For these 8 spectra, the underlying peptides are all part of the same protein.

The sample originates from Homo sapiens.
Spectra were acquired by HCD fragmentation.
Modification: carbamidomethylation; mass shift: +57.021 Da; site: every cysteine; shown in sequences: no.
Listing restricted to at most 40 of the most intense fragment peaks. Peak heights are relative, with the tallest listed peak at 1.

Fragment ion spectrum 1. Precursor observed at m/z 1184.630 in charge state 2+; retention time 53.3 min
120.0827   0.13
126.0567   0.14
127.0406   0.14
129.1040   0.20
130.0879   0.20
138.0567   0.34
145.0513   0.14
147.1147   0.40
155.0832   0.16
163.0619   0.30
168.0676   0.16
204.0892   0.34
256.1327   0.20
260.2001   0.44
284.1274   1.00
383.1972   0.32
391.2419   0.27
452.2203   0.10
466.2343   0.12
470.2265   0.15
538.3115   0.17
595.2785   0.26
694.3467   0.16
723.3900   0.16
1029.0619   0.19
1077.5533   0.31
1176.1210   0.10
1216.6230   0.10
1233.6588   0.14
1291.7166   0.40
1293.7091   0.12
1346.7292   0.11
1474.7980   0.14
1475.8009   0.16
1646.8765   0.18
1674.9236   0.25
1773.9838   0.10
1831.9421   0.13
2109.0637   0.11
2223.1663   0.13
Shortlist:
1. (pyro)-QVTPGEVSIQLRPGAEANFMLK: almost certain, 99%
Peak identities:
* 284.1274 = int(PGE)
* 260.2001 = y2+
* 1291.7166 = b12+
* 147.1147 = y1+
* 383.1972 = int(PGEV)
* 1077.5533 = y10+
* 391.2419 = y3+
* 595.2785 = b6+
* 1674.9236 = y15+
* 130.0879 = y1-NH3+
* 256.1327 = int(TPG)
* 129.1040 = y1-H2O+
* 1029.0619 = y19++
* 538.3115 = y4+
* 1475.8009 = y13+ isotope
* 155.0832 = int(PG)
* 694.3467 = b7+
* 723.3900 = y6+
* 470.2265 = int(PGEVS)
* 1233.6588 = y11+
* 1474.7980 = y13+
* 120.0827 = imm F
* 466.2343 = b5+
* 1346.7292 = y12+
* 2109.0637 = b20+
* 1176.1210 = precursor-NH3++
* 1216.6230 = y11-NH3+
* 1773.9838 = y16+

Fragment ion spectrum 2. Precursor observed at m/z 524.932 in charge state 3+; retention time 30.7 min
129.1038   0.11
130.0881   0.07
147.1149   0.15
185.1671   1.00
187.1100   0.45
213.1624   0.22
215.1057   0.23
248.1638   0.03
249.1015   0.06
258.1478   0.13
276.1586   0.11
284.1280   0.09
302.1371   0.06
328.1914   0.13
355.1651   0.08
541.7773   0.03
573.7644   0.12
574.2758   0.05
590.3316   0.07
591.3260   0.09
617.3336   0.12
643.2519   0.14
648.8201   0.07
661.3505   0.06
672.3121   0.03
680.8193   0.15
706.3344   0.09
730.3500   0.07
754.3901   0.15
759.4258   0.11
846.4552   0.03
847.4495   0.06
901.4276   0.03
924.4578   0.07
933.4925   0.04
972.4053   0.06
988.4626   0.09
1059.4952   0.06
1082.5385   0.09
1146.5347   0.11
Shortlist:
1. LVDVSASM(ox)HNNIEK: almost certain, 99%
Peak identities:
* 185.1671 = a2+
* 187.1100 = int(VS)
* 215.1057 = int(VD)
* 213.1624 = b2+
* 147.1149 = y1+
* 680.8193 = y12++
* 754.3901 = y6+
* 258.1478 = y2-H2O+
* 328.1914 = b3+
* 617.3336 = y5+
* 573.7644 = y10++
* 276.1586 = y2+
* 129.1038 = y1-H2O+
* 1146.5347 = y10+
* 1082.5385 = y10-CH4SO+
* 284.1280 = int(DVS-H2O)
* 988.4626 = y8+
* 924.4578 = y8-CH4SO+
* 730.3500 = y13++
* 130.0881 = y1-NH3+
* 648.8201 = y12-CH4SO++
* 302.1371 = int(DVS)
* 1059.4952 = y9+
* 672.3121 = y12-NH3++
* 901.4276 = y7+

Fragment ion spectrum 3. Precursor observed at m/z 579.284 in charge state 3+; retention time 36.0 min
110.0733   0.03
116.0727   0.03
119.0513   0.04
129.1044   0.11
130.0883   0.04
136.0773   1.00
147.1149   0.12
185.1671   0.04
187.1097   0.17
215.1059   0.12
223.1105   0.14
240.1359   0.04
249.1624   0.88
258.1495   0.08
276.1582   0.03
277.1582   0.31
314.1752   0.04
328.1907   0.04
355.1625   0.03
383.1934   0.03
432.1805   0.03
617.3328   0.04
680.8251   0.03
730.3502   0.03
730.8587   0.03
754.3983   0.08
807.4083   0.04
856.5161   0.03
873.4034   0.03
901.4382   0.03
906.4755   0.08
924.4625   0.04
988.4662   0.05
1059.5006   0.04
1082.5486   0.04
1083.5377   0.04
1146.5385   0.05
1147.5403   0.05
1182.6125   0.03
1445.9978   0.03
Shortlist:
1. YLVDVSASM(ox)HNNIEK: almost certain, 99%
Peak identities:
* 136.0773 = imm Y
* 249.1624 = a2+
* 277.1582 = b2+
* 187.1097 = int(VS)
* 215.1059 = int(VD)
* 147.1149 = y1+
* 129.1044 = y1-H2O+
* 258.1495 = y2-H2O+
* 754.3983 = y6+
* 1147.5403 = y10+ isotope
* 988.4662 = y8+
* 1146.5385 = y10+
* 130.0883 = y1-NH3+
* 924.4625 = y8-CH4SO+
* 328.1907 = int(LVD)
* 314.1752 = int(VDV)
* 1059.5006 = y9+
* 617.3328 = y5+
* 680.8251 = y12++
* 730.8587 = b13++
* 276.1582 = y2+
* 901.4382 = y7+
* 730.3502 = y13++
* 110.0733 = imm H

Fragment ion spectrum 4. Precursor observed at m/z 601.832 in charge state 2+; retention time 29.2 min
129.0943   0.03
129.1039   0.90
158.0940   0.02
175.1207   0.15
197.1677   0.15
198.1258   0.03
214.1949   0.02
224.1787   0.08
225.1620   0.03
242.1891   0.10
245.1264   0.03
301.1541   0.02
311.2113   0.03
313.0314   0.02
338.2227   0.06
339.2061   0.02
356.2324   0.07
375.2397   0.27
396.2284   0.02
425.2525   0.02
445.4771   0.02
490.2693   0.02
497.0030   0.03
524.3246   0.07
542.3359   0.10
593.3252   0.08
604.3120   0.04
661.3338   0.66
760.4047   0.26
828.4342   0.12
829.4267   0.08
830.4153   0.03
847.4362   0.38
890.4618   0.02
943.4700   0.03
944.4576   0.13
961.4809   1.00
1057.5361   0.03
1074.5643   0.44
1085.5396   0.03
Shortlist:
1. KLNSVGNDLSR: almost certain, 99%
Peak identities:
* 961.4809 = y9+
* 661.3338 = y6+
* 1074.5643 = y10+
* 847.4362 = y8+
* 375.2397 = y3+
* 760.4047 = y7+
* 175.1207 = y1+
* 944.4576 = y9-NH3+
* 828.4342 = b8+
* 542.3359 = b5+
* 242.1891 = b2+
* 829.4267 = y8-H2O+
* 593.3252 = precursor-NH3++
* 224.1787 = b2-H2O+
* 524.3246 = b5-H2O+
* 356.2324 = b3+
* 338.2227 = b3-H2O+
* 604.3120 = y5+
* 943.4700 = y9-H2O+
* 225.1620 = b2-NH3+
* 1057.5361 = y10-NH3+
* 245.1264 = y2-NH3+
* 830.4153 = y8-NH3+
* 158.0940 = y1-NH3+
* 339.2061 = b3-NH3+
* 214.1949 = a2+
* 490.2693 = y4+
* 425.2525 = b4-H2O+
* 301.1541 = int(NSV)

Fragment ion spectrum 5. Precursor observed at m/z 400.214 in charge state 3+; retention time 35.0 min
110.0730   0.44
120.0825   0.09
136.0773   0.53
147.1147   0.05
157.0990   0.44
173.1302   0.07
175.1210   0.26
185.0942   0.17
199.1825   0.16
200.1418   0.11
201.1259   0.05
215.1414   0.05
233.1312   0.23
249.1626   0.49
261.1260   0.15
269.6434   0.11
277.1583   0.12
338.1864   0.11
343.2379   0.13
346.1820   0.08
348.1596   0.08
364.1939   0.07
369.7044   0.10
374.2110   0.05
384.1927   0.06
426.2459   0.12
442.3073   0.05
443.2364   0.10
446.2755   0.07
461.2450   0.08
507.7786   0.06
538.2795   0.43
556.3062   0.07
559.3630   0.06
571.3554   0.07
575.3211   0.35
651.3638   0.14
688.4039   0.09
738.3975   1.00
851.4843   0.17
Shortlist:
1. SPYISIHPER: almost certain, 99%
Peak identities:
* 738.3975 = y6+
* 136.0773 = imm Y
* 249.1626 = int(YI-CO)
* 110.0730 = imm H
* 157.0990 = a2+
* 538.2795 = y4+
* 175.1210 = y1+
* 233.1312 = int(PY-CO)
* 185.0942 = b2+
* 851.4843 = y7+
* 261.1260 = int(PY)
* 651.3638 = y5+
* 426.2459 = y7++
* 277.1583 = int(YI)
* 269.6434 = y4++
* 338.1864 = int(SIH)
* 369.7044 = y6++
* 443.2364 = b4-H2O+
* 346.1820 = int(YIS-H2O)
* 461.2450 = b4+
* 348.1596 = b3+
* 556.3062 = y9++
* 364.1939 = int(YIS)
* 173.1302 = int(IS-CO)
* 507.7786 = y8++
* 384.1927 = y3-NH3+
* 374.2110 = int(PYI)
* 201.1259 = int(IS)

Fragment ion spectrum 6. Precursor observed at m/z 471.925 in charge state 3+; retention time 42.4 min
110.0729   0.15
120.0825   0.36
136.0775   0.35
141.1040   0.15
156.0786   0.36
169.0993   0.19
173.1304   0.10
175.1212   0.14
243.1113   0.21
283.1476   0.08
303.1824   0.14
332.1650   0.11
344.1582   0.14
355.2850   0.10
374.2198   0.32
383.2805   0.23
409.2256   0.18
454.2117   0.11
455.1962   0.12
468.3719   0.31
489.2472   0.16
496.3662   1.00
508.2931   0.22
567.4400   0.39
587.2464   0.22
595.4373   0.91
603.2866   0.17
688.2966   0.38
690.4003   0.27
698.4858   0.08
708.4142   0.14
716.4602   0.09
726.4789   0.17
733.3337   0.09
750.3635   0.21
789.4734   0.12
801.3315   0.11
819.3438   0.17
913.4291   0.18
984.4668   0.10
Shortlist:
1. RLLLVMTDQTSH: almost certain, 99%
Peak identities:
* 496.3662 = b4+
* 595.4373 = b5+
* 567.4400 = a5+
* 688.2966 = y6+
* 156.0786 = y1+
* 468.3719 = a4+
* 383.2805 = b3+
* 587.2464 = y5+
* 243.1113 = y2+
* 819.3438 = y7+
* 726.4789 = b6+
* 110.0729 = imm H
* 344.1582 = y3+
* 455.1962 = y4-NH3+
* 454.2117 = y4-H2O+
* 801.3315 = y7-H2O+
* 332.1650 = int(VMT)
* 355.2850 = a3+
* 698.4858 = a6+

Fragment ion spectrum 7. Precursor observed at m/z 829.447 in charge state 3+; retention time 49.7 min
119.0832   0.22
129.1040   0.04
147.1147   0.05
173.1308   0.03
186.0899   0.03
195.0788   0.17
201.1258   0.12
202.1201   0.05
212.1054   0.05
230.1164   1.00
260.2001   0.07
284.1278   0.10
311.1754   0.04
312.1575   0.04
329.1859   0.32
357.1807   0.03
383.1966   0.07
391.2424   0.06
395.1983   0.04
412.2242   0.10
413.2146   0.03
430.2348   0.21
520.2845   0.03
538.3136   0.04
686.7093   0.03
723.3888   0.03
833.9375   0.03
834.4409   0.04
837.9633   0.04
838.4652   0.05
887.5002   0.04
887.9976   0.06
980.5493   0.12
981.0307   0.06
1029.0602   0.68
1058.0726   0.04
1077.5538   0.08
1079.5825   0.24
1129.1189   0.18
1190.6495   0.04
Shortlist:
1. TQVTPGEVSIQLRPGAEANFMLK: almost certain, 99%
Peak identities:
* 230.1164 = b2+
* 1029.0602 = y19++
* 329.1859 = b3+
* 1079.5825 = y20++
* 430.2348 = b4+
* 1129.1189 = y21++
* 201.1258 = int(VT)
* 284.1278 = int(PGE)
* 412.2242 = b4-H2O+
* 1077.5538 = y10+
* 260.2001 = y2+
* 383.1966 = int(PGEV)
* 887.9976 = y16++ isotope
* 391.2424 = y3+
* 212.1054 = b2-H2O+
* 838.4652 = y15++ isotope
* 147.1147 = y1+
* 202.1201 = a2+
* 887.5002 = y16++
* 312.1575 = b3-NH3+
* 311.1754 = b3-H2O+
* 538.3136 = y4+
* 837.9633 = y15++
* 129.1040 = y1-H2O+
* 186.0899 = int(AN)
* 173.1308 = int(VT-CO)
* 723.3888 = y6+

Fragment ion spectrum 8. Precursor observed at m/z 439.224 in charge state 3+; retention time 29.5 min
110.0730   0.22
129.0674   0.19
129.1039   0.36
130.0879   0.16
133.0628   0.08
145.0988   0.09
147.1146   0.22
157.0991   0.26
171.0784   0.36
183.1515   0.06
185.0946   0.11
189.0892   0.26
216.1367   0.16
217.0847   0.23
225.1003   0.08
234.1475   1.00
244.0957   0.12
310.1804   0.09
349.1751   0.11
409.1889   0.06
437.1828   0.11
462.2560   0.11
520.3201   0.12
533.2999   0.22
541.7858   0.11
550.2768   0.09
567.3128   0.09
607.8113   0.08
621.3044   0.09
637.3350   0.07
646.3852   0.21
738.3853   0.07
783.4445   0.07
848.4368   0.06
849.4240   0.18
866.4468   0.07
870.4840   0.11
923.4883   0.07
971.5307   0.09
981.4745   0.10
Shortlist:
1. TDQTSHLALDSK: almost certain, 99%
Peak identities:
* 234.1475 = y2+
* 129.1039 = y1-H2O+
* 189.0892 = a2+
* 217.0847 = b2+
* 147.1146 = y1+
* 533.2999 = y5+
* 110.0730 = imm H
* 646.3852 = y6+
* 130.0879 = y1-NH3+
* 216.1367 = y2-H2O+
* 244.0957 = int(DQ)
* 349.1751 = y3+
* 541.7858 = y10-NH3++
* 870.4840 = y8+
* 971.5307 = y9+
* 607.8113 = y11++
* 225.1003 = int(SH)
* 783.4445 = y7+

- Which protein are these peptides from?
  Integrin beta-8 (ITGB8, P26012).

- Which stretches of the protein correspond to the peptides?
  TQVTPGEVSIQLRPGAEANFMLK (116-138), QVTPGEVSIQLRPGAEANFMLK (117-138), YLVDVSASMHNNIEK (151-165), LVDVSASMHNNIEK (152-165), KLNSVGNDLSR (165-175), SPYISIHPER (197-206), RLLLVMTDQTSH (278-289), TDQTSHLALDSK (284-295).

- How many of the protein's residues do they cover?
  The protein has 769 residues and they cover 76 of them (10%).